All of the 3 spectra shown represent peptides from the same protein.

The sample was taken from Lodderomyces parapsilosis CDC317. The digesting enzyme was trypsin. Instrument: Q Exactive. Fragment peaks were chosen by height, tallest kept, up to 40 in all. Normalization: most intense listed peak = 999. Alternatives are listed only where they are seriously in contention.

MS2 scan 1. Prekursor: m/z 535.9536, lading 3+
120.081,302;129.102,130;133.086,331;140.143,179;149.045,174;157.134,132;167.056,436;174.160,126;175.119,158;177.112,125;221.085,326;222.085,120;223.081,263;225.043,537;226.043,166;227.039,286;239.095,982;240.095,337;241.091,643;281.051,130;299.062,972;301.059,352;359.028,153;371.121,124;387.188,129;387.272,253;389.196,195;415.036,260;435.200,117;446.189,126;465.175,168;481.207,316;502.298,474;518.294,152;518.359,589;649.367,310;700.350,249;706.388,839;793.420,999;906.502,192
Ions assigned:
mz,ion
175.119,y1
387.272,y3
502.298,y4
649.367,y5
706.388,y6
793.420,y7
906.502,y8
700.350,b7
157.134,a2
387.188,int ASEV
120.081,imm F
Plausible peptides:
1. IASEVAELSGFDVIR - 99%

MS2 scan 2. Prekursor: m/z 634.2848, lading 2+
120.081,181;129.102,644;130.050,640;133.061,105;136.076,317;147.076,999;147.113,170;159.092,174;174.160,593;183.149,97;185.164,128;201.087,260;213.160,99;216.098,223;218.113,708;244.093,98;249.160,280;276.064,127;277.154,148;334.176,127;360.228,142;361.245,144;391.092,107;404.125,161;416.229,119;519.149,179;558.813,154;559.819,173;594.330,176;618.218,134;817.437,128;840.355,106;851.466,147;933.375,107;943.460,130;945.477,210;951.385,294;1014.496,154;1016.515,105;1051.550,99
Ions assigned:
mz,ion
147.076,y1
218.113,y2
277.154,b2
334.176,b3
951.385,b8
130.050,y1-NH3
201.087,y2-NH3
933.375,b8-H2O
249.160,a2
216.098,int DQ-CO
244.093,int DQ
276.064,int DC(+57.02)
391.092,int DC(+57.02)D
404.125,int C(+57.02)DQ
519.149,int DC(+57.02)DQ
136.076,imm Y
Plausible peptides:
1. LYGVDC(+57.02)DQVAQ - 99%

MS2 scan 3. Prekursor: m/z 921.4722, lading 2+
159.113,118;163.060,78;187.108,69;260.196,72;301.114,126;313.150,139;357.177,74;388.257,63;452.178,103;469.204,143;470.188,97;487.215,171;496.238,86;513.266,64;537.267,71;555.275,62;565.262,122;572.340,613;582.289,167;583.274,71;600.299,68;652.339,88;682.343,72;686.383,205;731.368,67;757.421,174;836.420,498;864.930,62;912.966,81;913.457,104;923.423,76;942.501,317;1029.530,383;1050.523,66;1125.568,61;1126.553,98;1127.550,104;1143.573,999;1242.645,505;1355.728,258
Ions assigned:
mz,ion
260.196,y2
388.257,y3
572.340,y5
686.383,y6
757.421,y7
942.501,y9
1029.530,y10
1143.573,y11
1242.645,y12
1355.728,y13
187.108,b2
487.215,b5
600.299,b6
1125.568,y11-H2O
1126.553,y11-NH3
469.204,b5-H2O
470.188,b5-NH3
582.289,b6-H2O
583.274,b6-NH3
682.343,b7-NH3
159.113,a2
912.966,precursor-NH3^2
301.114,int GNE
313.150,int PSQ
357.177,int NEL
1127.550,y11-NH3 13C
Plausible peptides:
1. SVGNELVNSGQANPSQIK - 99%

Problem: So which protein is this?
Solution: Uncharacterized protein (MP65, G8BJX3, Candida parapsilosis).

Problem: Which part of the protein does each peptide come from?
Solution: IASEVAELSGFDVIR (140-154), LYGVDCDQVAQ (155-165), SVGNELVNSGQANPSQIK (210-227).

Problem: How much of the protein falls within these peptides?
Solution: They cover 44 of 372 residues (12%).